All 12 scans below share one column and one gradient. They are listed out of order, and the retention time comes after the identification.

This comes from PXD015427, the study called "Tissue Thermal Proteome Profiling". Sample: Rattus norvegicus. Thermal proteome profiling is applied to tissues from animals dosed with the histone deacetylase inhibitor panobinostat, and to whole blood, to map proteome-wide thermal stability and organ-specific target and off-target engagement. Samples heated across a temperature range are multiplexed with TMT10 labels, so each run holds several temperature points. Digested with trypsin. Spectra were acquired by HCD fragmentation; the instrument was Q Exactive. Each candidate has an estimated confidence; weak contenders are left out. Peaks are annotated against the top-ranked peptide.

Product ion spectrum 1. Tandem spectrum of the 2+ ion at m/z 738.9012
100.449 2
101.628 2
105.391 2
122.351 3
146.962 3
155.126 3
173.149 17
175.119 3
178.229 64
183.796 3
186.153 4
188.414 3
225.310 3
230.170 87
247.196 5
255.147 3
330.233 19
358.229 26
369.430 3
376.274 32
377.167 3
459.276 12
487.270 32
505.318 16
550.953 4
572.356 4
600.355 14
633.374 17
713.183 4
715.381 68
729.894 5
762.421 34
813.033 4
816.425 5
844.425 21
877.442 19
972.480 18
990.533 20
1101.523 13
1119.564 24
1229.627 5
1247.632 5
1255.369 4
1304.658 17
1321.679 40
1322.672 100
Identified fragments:
  376.274 y1
  505.318 y2
  633.374 y3
  762.421 y4
  877.442 y5
  990.533 y6
  1119.564 y7
  358.229 b1
  487.270 b2
  600.355 b3
  715.381 b4
  844.425 b5
  972.480 b6
  1101.523 b7
  330.233 a1
  459.276 a2
  572.356 a3
  816.425 a5
  729.894 prec-H2O^2+
  230.170 tag ion
Suggested sequence: [TMT6plex]-QELDEQEK[TMT6plex]
P(correct): 0.99
Recorded at 23.8 min

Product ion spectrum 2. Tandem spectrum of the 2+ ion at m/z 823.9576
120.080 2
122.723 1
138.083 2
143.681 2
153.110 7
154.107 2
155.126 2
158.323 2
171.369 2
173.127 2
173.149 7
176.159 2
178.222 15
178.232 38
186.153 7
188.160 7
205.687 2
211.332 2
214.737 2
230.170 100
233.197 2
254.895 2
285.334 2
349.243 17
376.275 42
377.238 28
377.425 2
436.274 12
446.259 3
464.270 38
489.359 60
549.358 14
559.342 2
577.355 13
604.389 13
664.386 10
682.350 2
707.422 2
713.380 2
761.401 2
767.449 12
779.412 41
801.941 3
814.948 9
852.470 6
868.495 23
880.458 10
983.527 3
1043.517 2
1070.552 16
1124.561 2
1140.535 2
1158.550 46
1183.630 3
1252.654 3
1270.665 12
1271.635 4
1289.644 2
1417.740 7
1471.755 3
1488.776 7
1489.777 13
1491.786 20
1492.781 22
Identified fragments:
  376.275 y1
  489.359 y2
  604.389 y3
  767.449 y4
  868.495 y5
  983.527 y6
  1070.552 y7
  1183.630 y8
  1270.665 y9
  377.238 b1
  464.270 b2
  577.355 b3
  664.386 b4
  779.412 b5
  880.458 b6
  1043.517 b7
  1158.550 b8
  1271.635 b9
  1252.654 y9-H2O
  446.259 b2-H2O
  559.342 b3-H2O
  761.401 b5-H2O
  1140.535 b8-H2O
  349.243 a1
  436.274 a2
  549.358 a3
  852.470 a6
  814.948 prec-H2O^2+
  120.080 imm. F
  230.170 tag ion
Suggested sequence: [TMT6plex]-FSISDTYDLK[TMT6plex]
P(correct): 0.99
Recorded at 51.1 min

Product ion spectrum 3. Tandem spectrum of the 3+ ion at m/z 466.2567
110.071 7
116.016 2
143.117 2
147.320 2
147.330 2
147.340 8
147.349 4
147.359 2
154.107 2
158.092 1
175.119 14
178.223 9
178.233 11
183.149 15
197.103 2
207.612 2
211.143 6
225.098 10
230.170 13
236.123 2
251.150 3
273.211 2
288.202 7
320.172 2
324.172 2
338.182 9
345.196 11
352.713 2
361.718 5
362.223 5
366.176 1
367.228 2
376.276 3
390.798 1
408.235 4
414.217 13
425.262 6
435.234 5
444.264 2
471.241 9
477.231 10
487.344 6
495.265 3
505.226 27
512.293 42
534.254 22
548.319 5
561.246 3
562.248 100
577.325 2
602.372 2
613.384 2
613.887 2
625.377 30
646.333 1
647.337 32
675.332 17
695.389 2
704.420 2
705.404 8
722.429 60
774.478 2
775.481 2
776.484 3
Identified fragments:
  175.119 y1
  288.202 y2
  425.262 y3
  512.293 y4
  625.377 y5
  722.429 y6
  361.718 y6^2+
  345.196 b1
  505.226 b2
  562.248 b3
  675.332 b4
  158.092 y1-NH3
  408.235 y3-NH3
  495.265 y4-NH3
  704.420 y6-H2O
  705.404 y6-NH3
  352.713 y6-H2O^2+
  477.231 a2
  534.254 a3
  647.337 a4
  183.149 int. IP-CO
  197.103 int. SH-CO
  211.143 int. IP
  225.098 int. SH
  251.150 int. HL
  320.172 int. LSH-H2O
  338.182 int. LSH
  435.234 int. PLSH
  548.319 int. PLSHL
  110.071 imm. H
  230.170 tag ion
Suggested sequence: [TMT6plex]-DC[Carbamidomethyl]GIPLSHLR
P(correct): 0.99
Recorded at 34.4 min

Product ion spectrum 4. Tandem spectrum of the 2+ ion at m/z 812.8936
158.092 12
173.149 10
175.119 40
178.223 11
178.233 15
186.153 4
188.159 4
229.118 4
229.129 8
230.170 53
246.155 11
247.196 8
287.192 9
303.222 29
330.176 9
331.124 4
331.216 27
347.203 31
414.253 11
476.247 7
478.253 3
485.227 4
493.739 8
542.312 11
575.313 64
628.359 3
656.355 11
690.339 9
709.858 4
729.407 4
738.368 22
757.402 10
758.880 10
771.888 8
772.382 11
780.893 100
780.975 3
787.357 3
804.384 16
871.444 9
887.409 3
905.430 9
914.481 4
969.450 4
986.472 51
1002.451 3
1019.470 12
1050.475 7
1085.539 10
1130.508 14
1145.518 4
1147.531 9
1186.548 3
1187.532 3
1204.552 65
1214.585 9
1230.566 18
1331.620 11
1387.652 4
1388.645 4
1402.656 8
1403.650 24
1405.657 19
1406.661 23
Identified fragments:
  175.119 y1
  246.155 y2
  347.203 y3
  476.247 y4
  575.313 y5
  690.339 y6
  804.384 y7
  905.430 y8
  1019.470 y9
  1147.531 y10
  331.216 b1
  478.253 b2
  1050.475 b7
  158.092 y1-NH3
  229.129 y2-NH3
  330.176 y3-NH3
  787.357 y7-NH3
  1002.451 y9-NH3
  1130.508 y10-NH3
  1230.566 y11-CH4SO
  414.253 b2-CH4SO
  542.312 b3-CH4SO
  656.355 b4-CH4SO
  757.402 b5-CH4SO
  871.444 b6-CH4SO
  986.472 b7-CH4SO
  1085.539 b8-CH4SO
  1214.585 b9-CH4SO
  303.222 a1
  780.893 prec-CH4SO^2+
  331.124 int. TND
  230.170 tag ion
Suggested sequence: [TMT6plex]-TM[Oxidation]QNTNDVETAR
P(correct): 0.99
Recorded at 16.6 min

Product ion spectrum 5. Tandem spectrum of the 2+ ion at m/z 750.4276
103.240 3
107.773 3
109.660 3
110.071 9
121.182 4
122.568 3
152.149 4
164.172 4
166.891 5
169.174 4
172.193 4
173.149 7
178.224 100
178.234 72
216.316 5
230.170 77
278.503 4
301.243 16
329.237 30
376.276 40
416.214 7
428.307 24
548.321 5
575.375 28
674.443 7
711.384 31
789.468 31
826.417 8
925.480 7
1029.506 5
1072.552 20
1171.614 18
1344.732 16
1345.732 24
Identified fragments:
  376.276 y1
  548.321 y3
  711.384 y4
  826.417 y5
  925.480 y6
  1072.552 y7
  1171.614 y8
  329.237 b1
  428.307 b2
  575.375 b3
  674.443 b4
  789.468 b5
  301.243 a1
  230.170 tag ion
Suggested sequence: [TMT6plex]-VVFVDYGDK[TMT6plex]
P(correct): 0.99
Recorded at 48.6 min

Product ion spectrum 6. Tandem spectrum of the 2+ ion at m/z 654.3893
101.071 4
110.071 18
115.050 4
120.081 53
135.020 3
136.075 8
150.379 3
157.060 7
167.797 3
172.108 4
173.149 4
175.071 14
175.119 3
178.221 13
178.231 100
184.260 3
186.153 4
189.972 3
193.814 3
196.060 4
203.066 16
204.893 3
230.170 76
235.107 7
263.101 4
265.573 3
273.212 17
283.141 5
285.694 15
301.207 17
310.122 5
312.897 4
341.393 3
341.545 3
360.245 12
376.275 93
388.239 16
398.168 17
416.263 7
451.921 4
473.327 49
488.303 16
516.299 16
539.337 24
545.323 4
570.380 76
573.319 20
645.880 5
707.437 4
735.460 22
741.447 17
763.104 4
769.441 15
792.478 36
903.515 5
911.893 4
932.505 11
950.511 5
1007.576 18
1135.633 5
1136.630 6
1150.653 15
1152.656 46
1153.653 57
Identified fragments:
  376.275 y1
  539.337 y2
  735.460 y4
  792.478 y5
  1007.576 y7
  301.207 b1
  388.239 b2
  516.299 b3
  573.319 b4
  769.441 b6
  932.505 b7
  903.515 y6-NH3
  273.212 a1
  360.245 a2
  488.303 a3
  545.323 a4
  741.447 a6
  645.880 prec-NH3^2+
  283.141 int. QGP
  101.071 imm. Q
  136.075 imm. Y
  230.170 tag ion
Suggested sequence: [TMT6plex]-ASQGPVYK[TMT6plex]
P(correct): 0.99
Recorded at 25.9 min

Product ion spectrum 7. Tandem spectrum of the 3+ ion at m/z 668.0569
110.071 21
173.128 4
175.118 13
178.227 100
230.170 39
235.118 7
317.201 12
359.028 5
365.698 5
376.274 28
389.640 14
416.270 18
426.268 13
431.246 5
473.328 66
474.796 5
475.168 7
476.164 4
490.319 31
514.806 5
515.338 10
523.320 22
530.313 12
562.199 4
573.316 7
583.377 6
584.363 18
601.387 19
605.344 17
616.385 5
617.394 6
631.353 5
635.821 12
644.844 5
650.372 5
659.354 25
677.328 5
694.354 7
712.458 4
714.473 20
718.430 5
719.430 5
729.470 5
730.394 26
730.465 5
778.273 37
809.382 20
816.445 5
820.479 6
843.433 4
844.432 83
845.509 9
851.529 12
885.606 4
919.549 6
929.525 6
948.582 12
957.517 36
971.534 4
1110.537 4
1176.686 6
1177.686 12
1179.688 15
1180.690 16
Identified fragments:
  376.274 y1
  473.328 y2
  601.387 y3
  714.473 y4
  851.529 y5
  426.268 y5^2+
  948.582 y6
  474.796 y6^2+
  523.320 y7^2+
  317.201 b1
  431.246 b2
  530.313 b3
  659.354 b4
  730.394 b5
  844.432 b6
  957.517 b7
  644.844 b10^2+
  583.377 y3-H2O
  584.363 y3-NH3
  514.806 y7-NH3^2+
  816.445 a6
  929.525 a7
  235.118 int. PH
  573.316 int. PPHIQ
  110.071 imm. H
  230.170 tag ion
Suggested sequence: [TMT6plex]-SNVEANLPPHIQPK[TMT6plex]
P(correct): 0.99
Recorded at 36.2 min

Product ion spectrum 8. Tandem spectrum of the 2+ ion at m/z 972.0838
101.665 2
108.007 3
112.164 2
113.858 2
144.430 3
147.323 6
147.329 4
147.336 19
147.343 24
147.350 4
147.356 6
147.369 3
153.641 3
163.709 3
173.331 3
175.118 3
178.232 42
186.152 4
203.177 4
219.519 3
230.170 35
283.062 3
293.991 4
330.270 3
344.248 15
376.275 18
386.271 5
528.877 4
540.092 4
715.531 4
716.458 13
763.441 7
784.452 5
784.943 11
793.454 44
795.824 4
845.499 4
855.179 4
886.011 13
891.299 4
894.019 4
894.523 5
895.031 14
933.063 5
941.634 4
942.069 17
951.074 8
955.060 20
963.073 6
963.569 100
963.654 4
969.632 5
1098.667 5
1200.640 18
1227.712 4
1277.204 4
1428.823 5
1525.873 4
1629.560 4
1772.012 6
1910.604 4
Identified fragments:
  376.275 y1
  716.458 y4
  845.499 y5
  1200.640 y8
  386.271 b1
  969.632 b4
  1098.667 b5
  1227.712 b6
  784.452 b9^2+
  715.531 a2
  941.634 a4
  963.073 prec-H2O^2+
  963.569 prec-NH3^2+
  230.170 tag ion
Suggested sequence: [TMT6plex]-RK[TMT6plex]PEEESPRK[TMT6plex]
P(correct): 0.99
Recorded at 16.2 min

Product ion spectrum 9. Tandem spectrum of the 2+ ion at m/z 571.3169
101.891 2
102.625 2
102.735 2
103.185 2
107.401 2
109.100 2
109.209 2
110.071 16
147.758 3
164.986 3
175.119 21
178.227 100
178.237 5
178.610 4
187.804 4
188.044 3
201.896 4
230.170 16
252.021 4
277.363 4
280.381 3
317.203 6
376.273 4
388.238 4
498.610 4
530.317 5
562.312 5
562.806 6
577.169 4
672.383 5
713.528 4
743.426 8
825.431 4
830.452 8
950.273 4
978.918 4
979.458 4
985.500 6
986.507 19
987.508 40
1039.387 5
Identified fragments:
  175.119 y1
  825.431 y9
  317.203 b1
  388.238 b2
  530.317 b4
  672.383 b6
  743.426 b7
  830.452 b8
  562.312 prec-H2O^2+
  562.806 prec-NH3^2+
  110.071 imm. H
  230.170 tag ion
Suggested sequence: [TMT6plex]-SAAAAAASHR
P(correct): 0.99
Recorded at 14.8 min

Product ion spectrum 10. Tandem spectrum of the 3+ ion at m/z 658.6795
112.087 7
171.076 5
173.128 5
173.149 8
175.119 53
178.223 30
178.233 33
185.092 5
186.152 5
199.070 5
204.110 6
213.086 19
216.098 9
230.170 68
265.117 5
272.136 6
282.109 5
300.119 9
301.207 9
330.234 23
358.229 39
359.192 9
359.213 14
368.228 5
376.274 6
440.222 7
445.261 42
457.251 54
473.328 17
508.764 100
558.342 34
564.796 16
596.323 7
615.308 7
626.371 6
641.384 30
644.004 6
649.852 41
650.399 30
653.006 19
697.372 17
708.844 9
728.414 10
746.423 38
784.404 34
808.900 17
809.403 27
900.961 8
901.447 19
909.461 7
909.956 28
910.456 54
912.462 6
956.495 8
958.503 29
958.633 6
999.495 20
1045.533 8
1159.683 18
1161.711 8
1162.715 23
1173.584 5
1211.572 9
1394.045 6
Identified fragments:
  175.119 y1
  457.251 y4
  508.764 y9^2+
  708.844 y13^2+
  808.900 y15^2+
  358.229 b1
  445.261 b2
  558.342 b3
  746.423 b5
  958.503 b7
  1045.533 b8
  1173.584 b9
  272.136 y2-NH3
  440.222 y4-NH3
  596.323 y5-NH3
  697.372 y6-NH3
  784.404 y7-NH3
  912.462 y8-NH3
  999.495 y9-NH3
  1211.572 y11-NH3
  641.384 b4-H2O
  728.414 b5-H2O
  330.234 a1
  653.006 prec-NH3^3+
  185.092 int. SP
  213.086 int. PD
  216.098 int. SQ
  282.109 int. SPD-H2O
  300.119 int. SPD
  112.087 imm. R-NH3
  230.170 tag ion
  809.403 y15^2+ isotope
Suggested sequence: [TMT6plex]-QSLTSPDSQSTRPANR
P(correct): 0.99
Recorded at 18.2 min

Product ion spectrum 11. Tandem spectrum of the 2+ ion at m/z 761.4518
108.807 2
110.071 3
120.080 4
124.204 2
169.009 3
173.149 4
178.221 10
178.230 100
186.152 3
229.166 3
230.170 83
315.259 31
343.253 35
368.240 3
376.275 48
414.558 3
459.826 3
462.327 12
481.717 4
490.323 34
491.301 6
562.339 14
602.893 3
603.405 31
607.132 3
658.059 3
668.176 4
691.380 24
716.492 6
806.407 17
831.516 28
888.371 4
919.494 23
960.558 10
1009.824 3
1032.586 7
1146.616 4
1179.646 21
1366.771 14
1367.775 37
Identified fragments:
  376.275 y1
  491.301 y2
  562.339 y3
  691.380 y4
  806.407 y5
  919.494 y6
  1032.586 y7
  1179.646 y8
  343.253 b1
  490.323 b2
  603.405 b3
  716.492 b4
  831.516 b5
  960.558 b6
  1146.616 b8
  315.259 a1
  462.327 a2
  120.080 imm. F
  230.170 tag ion
Suggested sequence: [TMT6plex]-LFILDEADK[TMT6plex]
P(correct): 0.99
Recorded at 59.1 min

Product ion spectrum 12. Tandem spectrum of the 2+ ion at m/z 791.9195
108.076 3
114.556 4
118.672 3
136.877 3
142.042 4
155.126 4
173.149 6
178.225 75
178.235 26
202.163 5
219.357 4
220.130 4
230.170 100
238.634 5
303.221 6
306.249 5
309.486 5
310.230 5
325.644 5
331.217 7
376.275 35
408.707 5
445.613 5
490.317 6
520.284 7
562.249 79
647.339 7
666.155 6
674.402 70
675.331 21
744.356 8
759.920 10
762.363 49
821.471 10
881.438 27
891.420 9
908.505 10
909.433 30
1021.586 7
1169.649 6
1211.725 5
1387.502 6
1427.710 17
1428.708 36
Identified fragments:
  376.275 y1
  490.317 y2
  674.402 y4
  821.471 y5
  908.505 y6
  1021.586 y7
  562.249 b3
  675.331 b4
  762.363 b5
  909.433 b6
  744.356 b5-H2O
  891.420 b6-H2O
  647.339 a4
  881.438 a6
  230.170 tag ion
Suggested sequence: [TMT6plex]-GC[Carbamidomethyl]DLSFPSNK[TMT6plex]
P(correct): 0.99
Recorded at 38.4 min